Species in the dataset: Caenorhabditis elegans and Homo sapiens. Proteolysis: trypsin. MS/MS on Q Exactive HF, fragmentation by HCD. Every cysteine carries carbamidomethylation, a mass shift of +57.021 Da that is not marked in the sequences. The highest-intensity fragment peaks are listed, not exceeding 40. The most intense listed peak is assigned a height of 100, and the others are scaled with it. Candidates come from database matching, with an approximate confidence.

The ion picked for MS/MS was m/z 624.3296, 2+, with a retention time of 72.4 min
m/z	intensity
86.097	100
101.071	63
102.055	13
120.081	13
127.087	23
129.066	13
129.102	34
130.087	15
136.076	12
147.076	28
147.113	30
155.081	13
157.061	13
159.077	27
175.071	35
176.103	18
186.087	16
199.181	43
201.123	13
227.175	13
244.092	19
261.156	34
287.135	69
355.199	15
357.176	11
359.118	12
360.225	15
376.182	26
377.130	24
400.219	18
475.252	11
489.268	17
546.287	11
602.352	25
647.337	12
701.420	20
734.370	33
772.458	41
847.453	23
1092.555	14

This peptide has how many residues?
Residue count: 12.

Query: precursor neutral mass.
1246.645 Da, calculated as (m/z − 1.00728) × 2.

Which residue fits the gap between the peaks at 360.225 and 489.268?
The gap comes to 129.043. The residue that fits is glutamate (E), residue mass 129.043.

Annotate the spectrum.
y1 +K 147.113, y3 +NV 360.225, y4 +E 489.268, y5 +I 602.352, y6 +V 701.420, y7 +A 772.458, b2 +SS 175.071, b4 +SD 377.130, y1-H2O 129.102, y1-NH3 130.087, b2-H2O 157.061, b3-H2O 244.092, b4-H2O 359.118, a2 147.076, internal IEN 357.176, imm L/I 86.097, imm E 102.055

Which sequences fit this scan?
SSSDVAVIENVK
Posterior probability: 0.99
Close rivals: none in contention
Looks chimeric with: TGQLLSTAVDNK (2+, m/z 623.84): b2 159.077, y2 261.156, b3 287.135, y3 376.182, b4 400.219, y4 475.252, y5 546.287, y6 647.337, y7 734.370, y8 847.453